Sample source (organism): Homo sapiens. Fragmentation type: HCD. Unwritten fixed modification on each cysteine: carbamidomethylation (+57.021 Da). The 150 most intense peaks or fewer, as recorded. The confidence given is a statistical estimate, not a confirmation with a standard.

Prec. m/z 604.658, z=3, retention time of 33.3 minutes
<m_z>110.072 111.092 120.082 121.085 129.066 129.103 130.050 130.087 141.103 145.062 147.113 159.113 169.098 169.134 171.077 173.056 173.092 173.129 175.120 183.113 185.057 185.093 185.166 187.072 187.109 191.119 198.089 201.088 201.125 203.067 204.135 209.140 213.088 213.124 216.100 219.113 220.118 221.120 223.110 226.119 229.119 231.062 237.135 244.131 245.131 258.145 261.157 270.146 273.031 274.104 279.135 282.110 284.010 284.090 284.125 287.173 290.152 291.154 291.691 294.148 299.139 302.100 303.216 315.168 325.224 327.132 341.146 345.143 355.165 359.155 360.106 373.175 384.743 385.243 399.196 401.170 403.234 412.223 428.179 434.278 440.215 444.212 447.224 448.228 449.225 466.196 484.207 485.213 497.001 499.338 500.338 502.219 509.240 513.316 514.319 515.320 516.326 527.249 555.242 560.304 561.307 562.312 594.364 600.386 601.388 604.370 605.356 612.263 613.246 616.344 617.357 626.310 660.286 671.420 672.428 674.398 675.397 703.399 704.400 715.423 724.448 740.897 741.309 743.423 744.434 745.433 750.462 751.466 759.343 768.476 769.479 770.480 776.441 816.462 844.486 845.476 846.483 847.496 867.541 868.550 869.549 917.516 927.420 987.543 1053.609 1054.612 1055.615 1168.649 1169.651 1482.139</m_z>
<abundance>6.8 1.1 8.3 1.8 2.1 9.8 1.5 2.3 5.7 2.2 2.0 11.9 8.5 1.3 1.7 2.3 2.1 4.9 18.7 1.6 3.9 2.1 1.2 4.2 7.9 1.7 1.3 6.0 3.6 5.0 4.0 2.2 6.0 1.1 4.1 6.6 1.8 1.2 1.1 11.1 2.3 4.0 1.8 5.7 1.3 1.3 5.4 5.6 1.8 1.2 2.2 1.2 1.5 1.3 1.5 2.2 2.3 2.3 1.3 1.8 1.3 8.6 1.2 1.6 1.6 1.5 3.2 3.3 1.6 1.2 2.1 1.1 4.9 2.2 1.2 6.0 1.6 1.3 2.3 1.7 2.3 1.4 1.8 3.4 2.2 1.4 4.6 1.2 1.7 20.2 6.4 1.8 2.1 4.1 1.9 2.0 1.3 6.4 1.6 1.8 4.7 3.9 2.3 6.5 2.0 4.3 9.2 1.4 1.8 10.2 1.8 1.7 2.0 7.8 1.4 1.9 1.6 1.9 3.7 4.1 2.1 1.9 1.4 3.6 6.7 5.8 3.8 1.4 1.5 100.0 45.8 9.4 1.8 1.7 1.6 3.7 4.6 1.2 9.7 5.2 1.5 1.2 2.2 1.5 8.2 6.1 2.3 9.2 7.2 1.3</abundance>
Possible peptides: {"VSGAETVN(deam)GEVPATPVKR": 0.99}
Formula: C77H130N22O28
Intensity explained: 62%
Bonds covered: 13 of 17
Precursor neutral mass: 1810.952 Da
Residues whose order the peaks leave open: V1-S2, T6-V7, G9-E10, P15-V16
Fragment matches: 768.476 (y7), 769.479 (y7 13C), 499.338 (y4), 175.120 (y1), 159.113 (a2), 226.119 (b3-H2O), 867.541 (y8), 770.480 (y7 13C2), 1168.649 (y11), 302.100 (internal N(deam)GE), 169.098 (b2-H2O), 1053.609 (y10), 187.109 (b2), 671.420 (y6), 1169.651 (y11 13C), 600.386 (y5), 500.338 (y4 13C), 527.249 (b6-H2O), 1054.612 (y10 13C), 201.088 (internal AE), 401.170 (internal VN(deam)GE), 244.131 (b3), 270.146 (internal PAT), 868.550 (y8 13C), 384.743 (y7++), 173.129 (internal TV-CO), 187.072 (internal GE), 216.100 (internal SGA), 750.462 (y7-H2O), 201.125 (internal TV), 345.143 (internal SGAE), 173.056 (internal N(deam)G), 229.119 (internal EV), 594.364 (internal PATPVK), 1055.615 (y10 13C2), 145.062 (internal SG), 287.173 (a4), 927.420 (b10-H2O), 385.243 (y7++ 13C), 173.092 (internal AT), 129.066 (internal GA), 601.388 (y5 13C), 740.897 (y14-NH3++), 434.278 (y8++), 183.113 (internal TV-H2O), 325.224 (internal PVK), 315.168 (b4), 869.549 (y8 13C2), 751.466 (y7-H2O 13C), 672.428 (y6 13C), 444.212 (b5), 291.691 (y5-H2O++), 198.089 (internal SGA-H2O), 245.131 (b3 13C), 284.090 (internal N(deam)GE-H2O), 359.155 (internal GAET), 303.216 (y2), 373.175 (internal TVN(deam)G)